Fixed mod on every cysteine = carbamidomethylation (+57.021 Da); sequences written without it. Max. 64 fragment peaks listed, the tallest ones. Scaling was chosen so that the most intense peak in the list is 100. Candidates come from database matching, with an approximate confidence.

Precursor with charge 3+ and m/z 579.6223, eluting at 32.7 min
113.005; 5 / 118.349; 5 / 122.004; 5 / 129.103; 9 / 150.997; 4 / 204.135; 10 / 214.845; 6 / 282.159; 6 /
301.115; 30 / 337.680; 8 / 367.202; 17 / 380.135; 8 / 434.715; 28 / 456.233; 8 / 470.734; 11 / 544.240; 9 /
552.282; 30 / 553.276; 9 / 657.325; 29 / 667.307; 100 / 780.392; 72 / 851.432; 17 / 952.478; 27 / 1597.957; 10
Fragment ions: {"204.135": "y2 +GK", "367.202": "y3 +Y", "552.282": "y5 +NA", "667.307": "y6 +N[Deamidated]", "780.392": "y7 +L", "851.432": "y8 +A", "952.478": "y9 +T", "301.115": "b3 +NGE", "544.240": "b5 +KD", "657.325": "b6 +I", "129.103": "y1-H2O", "434.715": "b8-H2O(2+)"}
Candidates, best first:
* NGEKDIQTALN[Deamidated]NAYGK - 95%
Chemical formula: C73H117N21O28 | Calculated mass: 1735.8377 Da | Intensity explained: 82% | Cleavages seen: 10 of 15

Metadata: The sample derives from Homo sapiens. Protein digestion was performed with trypsin. For these spectra the fragmentation method was HCD.